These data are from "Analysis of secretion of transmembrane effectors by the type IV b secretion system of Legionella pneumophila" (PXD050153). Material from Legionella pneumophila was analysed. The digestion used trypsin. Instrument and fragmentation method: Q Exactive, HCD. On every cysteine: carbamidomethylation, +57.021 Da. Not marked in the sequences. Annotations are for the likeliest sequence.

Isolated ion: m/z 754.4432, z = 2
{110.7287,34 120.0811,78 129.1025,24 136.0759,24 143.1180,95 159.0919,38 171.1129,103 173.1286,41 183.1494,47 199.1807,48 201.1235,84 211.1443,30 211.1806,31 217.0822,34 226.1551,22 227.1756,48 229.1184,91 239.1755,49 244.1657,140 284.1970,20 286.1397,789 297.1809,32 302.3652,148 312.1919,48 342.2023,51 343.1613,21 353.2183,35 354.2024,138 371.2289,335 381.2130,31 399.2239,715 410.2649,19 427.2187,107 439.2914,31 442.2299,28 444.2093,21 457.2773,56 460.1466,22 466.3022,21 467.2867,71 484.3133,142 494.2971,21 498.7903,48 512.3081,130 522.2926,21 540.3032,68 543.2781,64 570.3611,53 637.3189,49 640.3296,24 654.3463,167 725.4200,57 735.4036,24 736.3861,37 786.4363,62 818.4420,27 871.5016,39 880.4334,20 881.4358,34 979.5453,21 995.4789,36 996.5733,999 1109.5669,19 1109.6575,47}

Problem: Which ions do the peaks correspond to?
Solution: 129.1025 is y1-H2O; 143.1180 is a2; 171.1129 is b2; 183.1494 is internal IP-CO; 199.1807 is internal LI-CO; 201.1235 is internal ID-CO; 211.1443 is internal IP; 217.0822 is internal TD; 226.1551 is y2-H2O; 227.1756 is internal LI; 229.1184 is internal ID; 244.1657 is y2; 286.1397 is b3; 312.1919 is internal PIT; 342.2023 is internal IDL; 343.1613 is internal DIN; 371.2289 is a4; 381.2130 is b4-H2O; 399.2239 is b4; 427.2187 is internal PITD; 442.2299 is internal DINV; 444.2093 is internal TDIN; 457.2773 is y4; 484.3133 is a5; 494.2971 is b5-H2O; 498.7903 is y9^2+; 512.3081 is b5; 540.3032 is internal PITDI; 570.3611 is y5; 654.3463 is internal PITDIN; 786.4363 is y7; 979.5453 is y9-NH3; 996.5733 is y9; 1109.6575 is y10

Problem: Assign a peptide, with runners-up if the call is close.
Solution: GIDLIPITDINVPK 99%